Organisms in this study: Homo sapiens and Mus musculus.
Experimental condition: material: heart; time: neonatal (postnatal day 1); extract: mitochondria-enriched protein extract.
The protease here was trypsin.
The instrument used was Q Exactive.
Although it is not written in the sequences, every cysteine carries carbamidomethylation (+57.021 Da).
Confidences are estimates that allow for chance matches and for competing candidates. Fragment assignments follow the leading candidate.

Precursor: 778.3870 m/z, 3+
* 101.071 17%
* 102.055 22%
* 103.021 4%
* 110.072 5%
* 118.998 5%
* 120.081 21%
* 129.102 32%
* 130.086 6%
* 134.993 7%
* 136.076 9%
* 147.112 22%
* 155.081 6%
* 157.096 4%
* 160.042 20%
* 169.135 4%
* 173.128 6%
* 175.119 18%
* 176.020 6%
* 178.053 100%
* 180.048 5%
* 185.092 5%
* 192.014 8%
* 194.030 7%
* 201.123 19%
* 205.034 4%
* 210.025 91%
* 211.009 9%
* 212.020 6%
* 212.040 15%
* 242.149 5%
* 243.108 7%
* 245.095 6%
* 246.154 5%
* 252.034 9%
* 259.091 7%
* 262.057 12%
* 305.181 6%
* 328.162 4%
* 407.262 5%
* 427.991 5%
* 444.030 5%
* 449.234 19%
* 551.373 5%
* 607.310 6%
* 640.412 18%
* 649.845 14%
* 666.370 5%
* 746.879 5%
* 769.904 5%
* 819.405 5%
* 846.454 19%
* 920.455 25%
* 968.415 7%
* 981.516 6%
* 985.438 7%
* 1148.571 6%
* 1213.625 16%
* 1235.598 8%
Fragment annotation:
101.071 → imm(Q)
102.055 → a1
129.102 → y1-H2O
130.086 → y1-NH3
147.112 → y1
305.181 → y3
449.234 → y5
819.405 → y8
920.455 → y9
968.415 → b8-NH3
985.438 → b8
1148.571 → y11
1235.598 → y12
Match: ENKNLQEEISDLTEQLGSTGK
Match confidence: fairly confident, 90%
Modifications: none
Mass error: -0.1 ppm
Bonds covered: 8 of 20
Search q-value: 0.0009
From protein: Myosin-7 (Myh7, Q91Z83)
Protein positions: 1501-1521
Measured neutral mass: 2332.139 Da